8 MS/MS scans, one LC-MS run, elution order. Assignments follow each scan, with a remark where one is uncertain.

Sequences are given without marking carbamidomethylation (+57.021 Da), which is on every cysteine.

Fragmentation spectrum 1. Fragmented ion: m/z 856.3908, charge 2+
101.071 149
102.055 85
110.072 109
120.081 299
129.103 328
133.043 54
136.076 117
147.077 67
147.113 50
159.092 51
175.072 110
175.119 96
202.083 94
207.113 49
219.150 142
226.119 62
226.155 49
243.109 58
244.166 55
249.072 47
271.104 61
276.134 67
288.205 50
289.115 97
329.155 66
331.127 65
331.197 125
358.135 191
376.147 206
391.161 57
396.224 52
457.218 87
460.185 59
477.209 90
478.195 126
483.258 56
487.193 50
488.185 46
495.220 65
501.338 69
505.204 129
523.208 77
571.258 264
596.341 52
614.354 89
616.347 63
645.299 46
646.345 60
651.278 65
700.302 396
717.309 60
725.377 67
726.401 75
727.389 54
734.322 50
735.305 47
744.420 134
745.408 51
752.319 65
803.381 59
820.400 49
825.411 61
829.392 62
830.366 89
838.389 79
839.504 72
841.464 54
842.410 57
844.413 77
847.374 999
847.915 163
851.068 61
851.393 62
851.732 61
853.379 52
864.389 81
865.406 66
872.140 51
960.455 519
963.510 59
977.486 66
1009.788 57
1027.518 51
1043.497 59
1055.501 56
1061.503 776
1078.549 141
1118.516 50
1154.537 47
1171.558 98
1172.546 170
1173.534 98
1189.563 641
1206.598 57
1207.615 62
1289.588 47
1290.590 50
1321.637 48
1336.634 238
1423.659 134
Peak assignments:
- Q immonium, 101.071
- E immonium, 102.055
- F immonium, 120.081
- a2, 147.077
- b2, 175.072
- y1, 175.119
- internal SN, 202.083
- internal NQ, 243.109
- b3-H2O, 271.104
- internal FQ, 276.134
- b3, 289.115
- y3, 329.155
- b4-H2O, 358.135
- b4, 376.147
- internal FEN, 391.161
- y4, 457.218
- internal NSFQ, 477.209
- b5-H2O, 505.204
- y5, 571.258
- b6, 651.278
- y6, 700.302
- b7, 752.319
- y7, 847.374
- b8, 865.406
- y8, 960.455
- y9-H2O, 1043.497
- y9, 1061.503
- y10-H2O, 1171.558
- y10-NH3, 1172.546
- y10, 1189.563
- y11, 1336.634
- y12, 1423.659
Proposed peptide: SSNSFQTLFENQN(-17.03)GR (0.50); SSNSFQTLFENQ(-17.03)NGR (0.10); SSNSFQTLFEN(-17.03)QNGR (0.10)
The site of the modification is ambiguous.

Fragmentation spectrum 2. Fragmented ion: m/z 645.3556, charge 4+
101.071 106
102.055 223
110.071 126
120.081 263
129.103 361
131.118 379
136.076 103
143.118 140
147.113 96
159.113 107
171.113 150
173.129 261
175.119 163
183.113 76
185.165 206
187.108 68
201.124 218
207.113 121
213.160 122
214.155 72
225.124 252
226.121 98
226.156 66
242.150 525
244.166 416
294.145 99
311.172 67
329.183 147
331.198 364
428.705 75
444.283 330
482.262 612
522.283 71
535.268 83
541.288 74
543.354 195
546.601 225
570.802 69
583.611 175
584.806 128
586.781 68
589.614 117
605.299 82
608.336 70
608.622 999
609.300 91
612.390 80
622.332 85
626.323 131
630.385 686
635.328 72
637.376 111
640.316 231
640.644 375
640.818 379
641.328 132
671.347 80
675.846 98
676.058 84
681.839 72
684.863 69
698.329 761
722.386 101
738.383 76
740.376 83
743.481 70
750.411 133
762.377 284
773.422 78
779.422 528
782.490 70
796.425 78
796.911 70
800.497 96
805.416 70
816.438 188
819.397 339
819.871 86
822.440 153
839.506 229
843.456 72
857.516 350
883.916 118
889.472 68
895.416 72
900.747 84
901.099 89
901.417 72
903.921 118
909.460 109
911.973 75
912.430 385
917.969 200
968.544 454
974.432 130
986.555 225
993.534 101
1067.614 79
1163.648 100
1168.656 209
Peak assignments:
- Q immonium, 101.071
- E immonium, 102.055
- y1-H2O, 129.103
- y1, 147.113
- a2, 214.155
- b2-NH3, 225.124
- y2-H2O, 226.156
- b2, 242.150
- y2, 244.166
- b3-H2O, 311.172
- b3, 329.183
- y3, 331.198
- y4, 444.283
- b9^2+, 535.268
- y5, 543.354
- y6, 630.385
- b13-H2O^2+, 738.383
- b14^2+, 796.911
- y8, 800.497
- y23^3+, 822.440
- y9-H2O, 839.506
- y9, 857.516
- b17-H2O^2+, 909.460
- y10-H2O, 968.544
- y10, 986.555
- y11-H2O, 1067.614
- y12-H2O, 1168.656
Proposed peptide: LQSPDDERKQ(-17.03)IVTVEGGLSVISPK (0.35)

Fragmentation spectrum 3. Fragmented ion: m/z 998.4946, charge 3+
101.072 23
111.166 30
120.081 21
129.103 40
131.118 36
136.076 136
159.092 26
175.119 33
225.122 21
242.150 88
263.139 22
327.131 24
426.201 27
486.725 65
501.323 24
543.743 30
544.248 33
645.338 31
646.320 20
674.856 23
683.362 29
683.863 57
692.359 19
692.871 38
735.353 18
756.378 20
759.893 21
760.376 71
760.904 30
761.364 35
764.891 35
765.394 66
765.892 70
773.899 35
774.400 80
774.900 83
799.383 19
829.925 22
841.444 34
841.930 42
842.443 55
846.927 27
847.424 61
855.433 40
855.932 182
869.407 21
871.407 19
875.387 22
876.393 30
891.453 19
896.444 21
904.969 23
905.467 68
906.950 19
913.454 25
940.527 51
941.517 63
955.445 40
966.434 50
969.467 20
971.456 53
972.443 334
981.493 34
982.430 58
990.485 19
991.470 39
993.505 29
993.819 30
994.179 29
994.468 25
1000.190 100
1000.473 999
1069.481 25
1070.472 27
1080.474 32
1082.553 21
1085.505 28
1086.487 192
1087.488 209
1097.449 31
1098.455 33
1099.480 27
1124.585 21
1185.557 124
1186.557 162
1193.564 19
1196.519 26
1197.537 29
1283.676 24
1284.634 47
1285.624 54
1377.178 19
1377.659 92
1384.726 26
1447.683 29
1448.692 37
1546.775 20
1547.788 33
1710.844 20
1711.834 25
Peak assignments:
- Q immonium, 101.072
- Y immonium, 136.076
- y1, 175.119
- b2-NH3, 225.122
- b2, 242.150
- internal NPD, 327.131
- internal YYV, 426.201
- y8^2+, 486.725
- y9^2+, 543.743
- y9^2+ M+1, 544.248
- y5, 646.320
- b14-H2O^2+, 683.362
- b14-NH3^2+, 683.863
- b14^2+, 692.359
- b15-H2O^2+, 764.891
- b15-NH3^2+, 765.394
- b15-NH3^2+ M+1, 765.892
- b15^2+, 773.899
- b8, 841.444
- b16-NH3^2+, 846.927
- b16^2+, 855.433
- y7, 875.387
- b17-NH3^2+, 896.444
- b17^2+, 904.969
- b9, 940.527
- y8, 972.443
- y9, 1086.487
- y9 M+1, 1087.488
- y10, 1185.557
- y10 M+1, 1186.557
- y11, 1284.634
- y12, 1447.683
- y12 M+1, 1448.692
- b15, 1546.775
- b15 M+1, 1547.788
Proposed peptide: LQSGDALRVPSGTTYYVVNPDNN(+0.98)ENLR (0.40); LQSGDALRVPSGTTYYVVNPDN(+0.98)NENLR (0.30); LQSGDALRVPSGTTYYVVNPDNNEN(+0.98)LR (0.25)
The site of the modification is ambiguous.

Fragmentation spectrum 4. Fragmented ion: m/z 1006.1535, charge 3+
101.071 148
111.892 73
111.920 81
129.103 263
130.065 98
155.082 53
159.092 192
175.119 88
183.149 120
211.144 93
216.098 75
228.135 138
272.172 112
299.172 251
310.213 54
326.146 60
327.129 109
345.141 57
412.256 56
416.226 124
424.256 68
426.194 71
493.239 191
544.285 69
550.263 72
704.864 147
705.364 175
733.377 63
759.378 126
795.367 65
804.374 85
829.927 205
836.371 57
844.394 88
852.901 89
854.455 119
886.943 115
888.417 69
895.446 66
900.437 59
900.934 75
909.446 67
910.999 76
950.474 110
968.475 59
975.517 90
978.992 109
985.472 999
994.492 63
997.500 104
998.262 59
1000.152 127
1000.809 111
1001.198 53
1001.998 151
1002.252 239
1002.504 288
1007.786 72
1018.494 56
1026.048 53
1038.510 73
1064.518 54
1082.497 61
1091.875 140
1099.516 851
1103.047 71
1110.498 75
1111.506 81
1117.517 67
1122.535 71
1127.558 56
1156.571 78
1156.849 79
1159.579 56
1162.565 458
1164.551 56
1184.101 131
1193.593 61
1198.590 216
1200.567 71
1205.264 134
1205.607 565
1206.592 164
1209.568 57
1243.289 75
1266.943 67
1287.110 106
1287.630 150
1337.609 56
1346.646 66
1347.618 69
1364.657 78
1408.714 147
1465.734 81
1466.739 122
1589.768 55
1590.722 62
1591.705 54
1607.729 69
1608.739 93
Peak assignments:
- a1, 101.071
- internal GP, 155.082
- W immonium, 159.092
- y1, 175.119
- internal PL-CO, 183.149
- internal PL, 211.144
- b2, 216.098
- internal QV, 228.135
- y2, 272.172
- internal PLV, 310.213
- b3-H2O, 326.146
- b3-NH3, 327.129
- internal ESQ, 345.141
- y4, 416.226
- internal PLVN, 424.256
- b4-NH3, 426.194
- y9^2+, 493.239
- y5, 544.285
- y10^2+, 550.263
- y13^2+, 704.864
- y13^2+ M+1, 705.364
- y14^2+, 733.377
- y7, 759.378
- b14-H2O^2+, 795.367
- b14^2+, 804.374
- b15-NH3^2+, 844.394
- b15^2+, 852.901
- y8, 888.417
- b16-H2O^2+, 900.437
- b16-NH3^2+, 900.934
- b16^2+, 909.446
- b17-NH3^2+, 950.474
- y9, 985.472
- parent-NH3^3+, 1000.152
- b19^2+, 1064.518
- y10-NH3, 1082.497
- y10, 1099.516
- y20^2+, 1122.535
- y11, 1198.590
- y23^2+, 1287.110
- b12-H2O, 1346.646
- b12-NH3, 1347.618
- b12, 1364.657
- y13, 1408.714
- y14, 1465.734
- y14 M+1, 1466.739
- b14-NH3, 1590.722
- b14, 1607.729
- b14 M+1, 1608.739
Proposed peptide: QSQVSELKYEGN(+0.98)WGPLVNPESQQGSPR via the M+1 peak (0.90)

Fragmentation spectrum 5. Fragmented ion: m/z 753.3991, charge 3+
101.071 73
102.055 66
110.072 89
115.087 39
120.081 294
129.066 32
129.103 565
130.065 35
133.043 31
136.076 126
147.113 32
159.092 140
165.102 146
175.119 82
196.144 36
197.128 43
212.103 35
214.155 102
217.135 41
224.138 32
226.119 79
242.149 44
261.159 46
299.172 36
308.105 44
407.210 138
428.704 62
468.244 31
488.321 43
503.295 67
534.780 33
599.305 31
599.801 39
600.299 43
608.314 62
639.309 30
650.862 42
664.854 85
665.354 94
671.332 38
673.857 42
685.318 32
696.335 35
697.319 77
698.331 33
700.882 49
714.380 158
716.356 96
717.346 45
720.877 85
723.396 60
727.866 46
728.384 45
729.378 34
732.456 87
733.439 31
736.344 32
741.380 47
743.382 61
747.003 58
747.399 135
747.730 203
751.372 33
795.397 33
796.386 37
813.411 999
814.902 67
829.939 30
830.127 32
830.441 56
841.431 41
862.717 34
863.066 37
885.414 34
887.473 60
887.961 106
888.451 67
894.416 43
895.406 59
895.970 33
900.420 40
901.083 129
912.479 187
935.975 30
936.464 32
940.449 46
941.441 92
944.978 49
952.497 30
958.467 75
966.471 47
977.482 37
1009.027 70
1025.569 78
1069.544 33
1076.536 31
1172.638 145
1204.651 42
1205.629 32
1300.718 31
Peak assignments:
- a1, 101.071
- E immonium, 102.055
- F immonium, 120.081
- y1-H2O, 129.103
- y1, 147.113
- internal VP, 197.128
- internal NP, 212.103
- a2, 214.155
- b2-H2O, 224.138
- internal PQ, 226.119
- b2, 242.149
- internal FL, 261.159
- y7^2+, 407.210
- b4-NH3, 468.244
- internal KFLV, 488.321
- b9-H2O^2+, 534.780
- b5, 600.299
- b10-H2O^2+, 608.314
- y11^2+, 650.862
- b11-H2O^2+, 664.854
- b11-NH3^2+, 665.354
- b11^2+, 673.857
- b6-H2O, 696.335
- b6-NH3, 697.319
- b12-H2O^2+, 714.380
- y6, 716.356
- b12^2+, 723.396
- parent-H2O^3+, 747.399
- parent-NH3^3+, 747.730
- y7-H2O, 795.397
- y7-NH3, 796.386
- y7, 813.411
- y14^2+, 829.939
- y14^2+ M+1, 830.441
- y15^2+, 887.473
- y8, 912.479
- y16-H2O^2+, 935.975
- y16-NH3^2+, 936.464
- b8-H2O, 940.449
- b8-NH3, 941.441
- y16^2+, 944.978
- b8, 958.467
- y17^2+, 1009.027
- y9, 1025.569
- b9-NH3, 1069.544
- y10, 1172.638
- y11, 1300.718
Proposed peptide: QIKN(+0.98)N(+0.98)NPFKFLVPPQESQK (0.70); QIKN(+0.98)NN(+0.98)PFKFLVPPQESQK (0.25); QIKNN(+0.98)N(+0.98)PFKFLVPPQESQK (0.05)
The site of the modification is ambiguous.

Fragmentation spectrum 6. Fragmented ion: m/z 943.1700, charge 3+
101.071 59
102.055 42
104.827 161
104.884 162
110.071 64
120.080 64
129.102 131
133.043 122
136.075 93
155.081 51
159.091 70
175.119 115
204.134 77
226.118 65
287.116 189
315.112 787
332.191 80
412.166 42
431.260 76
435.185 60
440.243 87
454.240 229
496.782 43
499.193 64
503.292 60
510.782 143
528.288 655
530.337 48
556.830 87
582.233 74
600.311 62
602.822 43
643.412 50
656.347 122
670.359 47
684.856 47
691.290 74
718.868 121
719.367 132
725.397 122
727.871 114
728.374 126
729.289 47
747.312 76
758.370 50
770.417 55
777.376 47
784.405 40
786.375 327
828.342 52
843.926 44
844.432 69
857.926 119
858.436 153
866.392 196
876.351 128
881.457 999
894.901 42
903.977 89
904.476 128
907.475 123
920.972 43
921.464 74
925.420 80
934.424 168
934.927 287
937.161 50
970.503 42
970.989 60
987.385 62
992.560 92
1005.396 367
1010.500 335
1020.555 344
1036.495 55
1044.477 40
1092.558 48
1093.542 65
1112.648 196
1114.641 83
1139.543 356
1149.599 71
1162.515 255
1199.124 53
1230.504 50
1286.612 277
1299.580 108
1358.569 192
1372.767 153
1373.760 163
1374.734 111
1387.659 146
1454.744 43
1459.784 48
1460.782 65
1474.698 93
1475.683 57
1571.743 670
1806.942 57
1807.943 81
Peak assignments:
- Q immonium, 101.071
- H immonium, 110.071
- y1-H2O, 129.102
- Y immonium, 136.075
- y2, 204.134
- y3, 332.191
- y4, 431.260
- internal PSYS, 435.185
- b8^2+, 454.240
- b9^2+, 510.782
- y5, 530.337
- y10^2+, 556.830
- b5, 600.311
- b11^2+, 602.822
- y6, 643.412
- b13-H2O^2+, 718.868
- b13-NH3^2+, 719.367
- b13^2+, 727.871
- b13^2+ M+1, 728.374
- b7, 770.417
- b15^2+, 857.926
- y16^2+, 903.977
- y16^2+ M+1, 904.476
- b8, 907.475
- parent-NH3^3+, 937.161
- a9, 992.560
- b9, 1020.555
- b19^2+, 1092.558
- y10, 1112.648
- y12, 1372.767
- y12 M+1, 1373.760
- b13, 1454.744
- y13, 1459.784
- y13 M+1, 1460.782
- y16, 1806.942
- y16 M+1, 1807.943
Proposed peptide: TLN(+0.98)RNGLHLPSYSPYPQMIIVVQGK via the M+1 peak (0.90)

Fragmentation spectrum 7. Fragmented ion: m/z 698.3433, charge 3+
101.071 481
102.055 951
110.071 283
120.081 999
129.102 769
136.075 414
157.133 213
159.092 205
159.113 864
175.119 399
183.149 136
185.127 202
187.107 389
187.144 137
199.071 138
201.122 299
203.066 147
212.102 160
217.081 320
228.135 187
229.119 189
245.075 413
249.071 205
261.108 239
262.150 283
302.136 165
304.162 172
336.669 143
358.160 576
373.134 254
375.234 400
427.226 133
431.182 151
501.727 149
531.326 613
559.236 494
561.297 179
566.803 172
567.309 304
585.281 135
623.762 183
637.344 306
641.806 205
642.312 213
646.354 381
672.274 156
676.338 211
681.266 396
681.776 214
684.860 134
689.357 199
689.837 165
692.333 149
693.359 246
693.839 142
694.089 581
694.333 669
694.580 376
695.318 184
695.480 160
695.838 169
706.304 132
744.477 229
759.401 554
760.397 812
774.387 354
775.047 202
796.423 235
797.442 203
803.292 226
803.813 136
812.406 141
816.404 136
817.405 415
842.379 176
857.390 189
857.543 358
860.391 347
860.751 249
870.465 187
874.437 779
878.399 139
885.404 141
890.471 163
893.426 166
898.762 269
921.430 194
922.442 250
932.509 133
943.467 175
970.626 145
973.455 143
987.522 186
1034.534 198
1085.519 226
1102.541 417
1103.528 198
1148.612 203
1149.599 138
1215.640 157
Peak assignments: none made
Proposed peptide: no peptide assigned

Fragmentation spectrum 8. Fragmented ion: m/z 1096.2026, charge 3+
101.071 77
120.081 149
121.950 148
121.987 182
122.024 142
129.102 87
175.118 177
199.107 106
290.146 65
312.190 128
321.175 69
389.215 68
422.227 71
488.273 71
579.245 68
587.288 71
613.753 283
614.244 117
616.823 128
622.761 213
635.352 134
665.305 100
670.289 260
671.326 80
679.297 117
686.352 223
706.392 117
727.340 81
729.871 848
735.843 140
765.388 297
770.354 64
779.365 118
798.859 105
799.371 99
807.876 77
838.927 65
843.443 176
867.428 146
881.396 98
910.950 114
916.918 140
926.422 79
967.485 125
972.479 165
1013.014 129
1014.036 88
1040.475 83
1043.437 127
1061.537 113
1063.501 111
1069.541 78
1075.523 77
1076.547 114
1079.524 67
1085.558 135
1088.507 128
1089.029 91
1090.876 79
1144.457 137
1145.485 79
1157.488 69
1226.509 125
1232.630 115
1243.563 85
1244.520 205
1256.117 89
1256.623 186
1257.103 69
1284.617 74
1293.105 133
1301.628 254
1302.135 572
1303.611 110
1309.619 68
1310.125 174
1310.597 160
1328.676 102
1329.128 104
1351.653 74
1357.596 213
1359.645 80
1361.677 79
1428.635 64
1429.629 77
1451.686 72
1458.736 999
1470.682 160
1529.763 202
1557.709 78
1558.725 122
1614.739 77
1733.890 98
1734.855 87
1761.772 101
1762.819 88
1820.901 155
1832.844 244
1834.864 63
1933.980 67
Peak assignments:
- Q immonium, 101.071
- y1-H2O, 129.102
- b2, 199.107
- b3, 312.190
- y3, 321.175
- b5, 587.288
- y10-NH3^2+, 613.753
- b6, 686.352
- b7-H2O, 765.388
- y15-H2O^2+, 916.918
- b18-NH3^2+, 1014.036
- y9, 1144.457
- y10-NH3, 1226.509
- b23-H2O^2+, 1329.128
Proposed peptide: TPLM(+15.99)QVPVLVDLNGNHLWVN(+0.98)CEQQYSSK (0.20); TPLM(+15.99)QVPVLVDLNGNHLWVNCEQ(+0.98)QYSSK (0.10); TPLM(+15.99)QVPVLVDLNGNHLWVNCEQQ(+0.98)YSSK (0.10); TPLM(+15.99)QVPVLVDLN(+0.98)GNHLWVNCEQQYSSK (0.05)
The site of the modification is ambiguous.

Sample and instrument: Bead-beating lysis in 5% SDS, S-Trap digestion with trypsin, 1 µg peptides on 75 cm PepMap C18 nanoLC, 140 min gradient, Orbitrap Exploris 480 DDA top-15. Conditions of this sample: material: tempeh; extract: SDS lysate, S-Trap tryptic peptides. The proteins underwent trypsin digestion. The spectra come from Orbitrap Exploris 480, and fragmentation was by HCD.